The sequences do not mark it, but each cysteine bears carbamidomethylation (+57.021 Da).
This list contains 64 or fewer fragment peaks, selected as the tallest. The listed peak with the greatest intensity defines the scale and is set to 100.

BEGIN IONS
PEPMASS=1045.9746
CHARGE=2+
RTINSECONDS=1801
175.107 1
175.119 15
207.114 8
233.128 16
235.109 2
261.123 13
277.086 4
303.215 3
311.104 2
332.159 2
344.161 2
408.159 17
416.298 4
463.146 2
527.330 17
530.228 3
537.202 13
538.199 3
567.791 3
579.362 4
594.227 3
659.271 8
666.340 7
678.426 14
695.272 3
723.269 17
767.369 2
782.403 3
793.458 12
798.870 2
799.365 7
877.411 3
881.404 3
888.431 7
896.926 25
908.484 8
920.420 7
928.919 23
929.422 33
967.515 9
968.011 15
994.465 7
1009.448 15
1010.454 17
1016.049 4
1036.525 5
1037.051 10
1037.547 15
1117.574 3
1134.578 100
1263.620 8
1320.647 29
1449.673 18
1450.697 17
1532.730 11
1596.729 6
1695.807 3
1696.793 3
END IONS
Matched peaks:
175.12 y1
207.11 a2
233.13 int(YP-CO)
235.11 b2
261.12 int(YP)
277.09 int(M[+15.9949]E)
303.22 y2
311.10 int(YM[+15.9949])
332.16 b3
408.16 int(PYM[+15.9949])
416.30 y3
463.15 int(M[+15.9949]EGE)
537.20 int(PYM[+15.9949]E)
567.79 y9 2+
579.36 y4
594.23 int(PYM[+15.9949]EG)
678.43 y5
723.27 int(PYM[+15.9949]EGE)
793.46 y6
798.87 y13 2+
896.93 y15-CH4SO 2+
908.48 y7
920.42 y15-NH3 2+
928.92 y15 2+
929.42 y15 2+ isotope
1010.45 y16 2+
1134.58 y9
1263.62 y10
1320.65 y11
1449.67 y12
1532.73 y13-CH4SO
1596.73 y13
Best match: AYPYM[+15.9949]EGEPEDDVYLKR (99%)
Chemical formula: C93H135N21O32S
Monoisotopic mass: 2089.9303 Da
Precursor mass error: +2.1 ppm
Explained intensity: 72%
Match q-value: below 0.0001
Protein match: Large ribosomal subunit protein uL1m (MRPL1, Q9BYD6)
Position in protein: 74-90

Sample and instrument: Sampled organism(s): Homo sapiens. Recorded for this sample: strain: HEK293T; material: cells; treatment: paclitaxel (mitotic arrest); time: mitosis; medium: DMEM with 10% fetal bovine serum; extract: anti-FLAG immunoprecipitation, in-gel digest. Enzyme used for proteolysis: trypsin. Tandem mass spectra were obtained on Q Exactive HF by means of HCD fragmentation.